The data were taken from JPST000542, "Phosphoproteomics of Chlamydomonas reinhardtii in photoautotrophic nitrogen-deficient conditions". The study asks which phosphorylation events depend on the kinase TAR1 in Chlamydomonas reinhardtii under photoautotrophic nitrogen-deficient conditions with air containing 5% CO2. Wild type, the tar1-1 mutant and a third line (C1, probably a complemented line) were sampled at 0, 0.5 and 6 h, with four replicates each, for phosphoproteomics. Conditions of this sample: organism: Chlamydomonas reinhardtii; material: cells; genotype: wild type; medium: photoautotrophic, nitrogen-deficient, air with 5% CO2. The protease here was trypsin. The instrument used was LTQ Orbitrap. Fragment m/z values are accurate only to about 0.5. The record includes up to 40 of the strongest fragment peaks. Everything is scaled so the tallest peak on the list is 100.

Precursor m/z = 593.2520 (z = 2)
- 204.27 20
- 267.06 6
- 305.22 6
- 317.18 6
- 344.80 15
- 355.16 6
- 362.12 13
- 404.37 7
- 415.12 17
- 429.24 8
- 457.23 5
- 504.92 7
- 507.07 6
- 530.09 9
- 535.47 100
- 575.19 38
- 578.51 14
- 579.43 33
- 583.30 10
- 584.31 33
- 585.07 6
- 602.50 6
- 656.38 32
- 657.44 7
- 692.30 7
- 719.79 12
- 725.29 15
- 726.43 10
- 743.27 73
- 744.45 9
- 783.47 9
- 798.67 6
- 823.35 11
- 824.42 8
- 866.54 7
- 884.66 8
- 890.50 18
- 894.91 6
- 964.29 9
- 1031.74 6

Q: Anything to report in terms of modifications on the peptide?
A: Yes, record phosphorylation on T2.

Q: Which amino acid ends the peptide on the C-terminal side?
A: It is lysine (K).

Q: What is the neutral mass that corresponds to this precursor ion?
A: Result 1184.489 Da; calc: (m/z − 1.00728) × 2.

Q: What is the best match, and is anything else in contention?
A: GT[Phospho]GFSFFGTGK, probability 0.95; else GTGFS[Phospho]FFGTGK, probability 0.05

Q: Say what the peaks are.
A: 204.27 -> y2, 305.22 -> y3, 362.12 -> y4, 415.12 -> a4, 530.09 -> b5, 579.43 -> b6-H3PO4, 584.31 -> precursor-H2O(2+), 656.38 -> y6, 657.44 -> y6 M+1, 725.29 -> y7-H2O, 743.27 -> y7, 744.45 -> y7 M+1, 783.47 -> b8-H3PO4, 884.66 -> b9-H3PO4, 890.50 -> y8, 964.29 -> b9-H2O

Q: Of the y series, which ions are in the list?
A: y2, y3, y4, y6, y7 and y8.

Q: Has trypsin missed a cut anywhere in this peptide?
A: No.

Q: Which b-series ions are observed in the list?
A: b5.